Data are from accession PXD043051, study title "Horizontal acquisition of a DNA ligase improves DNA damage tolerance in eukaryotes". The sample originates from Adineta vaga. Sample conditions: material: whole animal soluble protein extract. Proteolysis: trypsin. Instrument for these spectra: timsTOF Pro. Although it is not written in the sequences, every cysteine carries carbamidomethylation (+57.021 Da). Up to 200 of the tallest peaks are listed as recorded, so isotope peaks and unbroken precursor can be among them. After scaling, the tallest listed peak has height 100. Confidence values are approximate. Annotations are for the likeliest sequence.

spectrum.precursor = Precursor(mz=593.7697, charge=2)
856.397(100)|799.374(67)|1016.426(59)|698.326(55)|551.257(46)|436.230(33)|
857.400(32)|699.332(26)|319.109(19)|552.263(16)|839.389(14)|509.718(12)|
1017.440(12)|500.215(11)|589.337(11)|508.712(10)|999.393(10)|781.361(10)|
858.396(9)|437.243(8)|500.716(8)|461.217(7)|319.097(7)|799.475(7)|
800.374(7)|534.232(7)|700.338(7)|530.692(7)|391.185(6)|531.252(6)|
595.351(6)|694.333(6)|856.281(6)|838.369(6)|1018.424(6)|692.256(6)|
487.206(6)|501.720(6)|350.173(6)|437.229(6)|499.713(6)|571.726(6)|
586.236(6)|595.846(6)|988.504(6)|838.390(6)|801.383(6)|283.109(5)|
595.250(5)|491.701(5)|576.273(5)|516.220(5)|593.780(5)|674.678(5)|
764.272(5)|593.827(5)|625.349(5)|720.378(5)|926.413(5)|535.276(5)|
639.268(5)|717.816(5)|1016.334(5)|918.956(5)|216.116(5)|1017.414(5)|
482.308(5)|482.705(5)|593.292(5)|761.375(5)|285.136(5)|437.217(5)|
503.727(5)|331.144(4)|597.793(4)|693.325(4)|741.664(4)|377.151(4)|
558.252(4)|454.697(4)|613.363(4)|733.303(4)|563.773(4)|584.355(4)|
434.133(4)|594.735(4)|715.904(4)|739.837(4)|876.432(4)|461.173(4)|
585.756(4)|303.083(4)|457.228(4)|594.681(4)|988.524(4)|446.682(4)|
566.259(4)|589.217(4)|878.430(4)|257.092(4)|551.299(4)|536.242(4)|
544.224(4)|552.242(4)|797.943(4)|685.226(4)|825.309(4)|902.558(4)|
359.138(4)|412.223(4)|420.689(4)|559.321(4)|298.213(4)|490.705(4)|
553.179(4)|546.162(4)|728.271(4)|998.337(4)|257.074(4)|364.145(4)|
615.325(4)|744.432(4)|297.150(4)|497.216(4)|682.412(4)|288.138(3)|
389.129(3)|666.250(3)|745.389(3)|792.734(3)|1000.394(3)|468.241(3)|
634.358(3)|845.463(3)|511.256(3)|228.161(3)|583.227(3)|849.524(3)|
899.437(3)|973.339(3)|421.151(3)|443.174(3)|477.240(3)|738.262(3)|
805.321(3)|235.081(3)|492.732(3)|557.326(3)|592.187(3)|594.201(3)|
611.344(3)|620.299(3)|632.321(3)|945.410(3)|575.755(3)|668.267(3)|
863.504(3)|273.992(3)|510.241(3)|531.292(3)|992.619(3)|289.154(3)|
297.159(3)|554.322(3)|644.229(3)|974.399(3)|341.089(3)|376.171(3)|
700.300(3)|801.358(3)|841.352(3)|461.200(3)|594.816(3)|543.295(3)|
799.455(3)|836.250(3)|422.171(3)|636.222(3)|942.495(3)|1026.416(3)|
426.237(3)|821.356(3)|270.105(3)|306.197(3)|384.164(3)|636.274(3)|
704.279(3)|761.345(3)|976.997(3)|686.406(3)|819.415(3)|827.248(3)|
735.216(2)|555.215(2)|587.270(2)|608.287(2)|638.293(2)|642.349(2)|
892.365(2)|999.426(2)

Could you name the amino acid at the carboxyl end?
R (arginine).

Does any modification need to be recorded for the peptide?
Negative.

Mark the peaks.
319.109 CGT internal; 331.144 b3; 391.185 y6-H2O++; 436.230 y3; 437.229 y3 13C; 499.713 y8-H2O++; 508.712 y8++; 534.232 y4-NH3; 551.257 y4; 552.263 y4 13C; 698.326 y5; 699.332 y5 13C; 700.338 y5 13C2; 733.303 b7-H2O; 781.361 y6-H2O; 799.374 y6; 800.374 y6 13C; 801.383 y6 13C2; 838.390 y7-H2O; 856.397 y7; 857.400 y7 13C; 858.396 y7 13C2; 999.393 y8-NH3; 1000.394 y8-NH3 13C; 1016.426 y8

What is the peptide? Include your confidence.
GLCGTFDFNR
Estimated probability: 99%

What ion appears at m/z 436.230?
The ion y3 gives the peak at m/z 436.230; it corresponds to the last 3 residues (FNR), charge 1+.

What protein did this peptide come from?
VWFD domain-containing protein (EDS130_LOCUS3948, A0A813RJH1, Adineta ricciae), residues 710 to 719; the same sequence is also encoded elsewhere (other genes: 2).

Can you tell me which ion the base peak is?
That peak, m/z 856.397, is y7: the last 7 residues (GTFDFNR), charge 1+.

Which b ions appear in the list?
b3.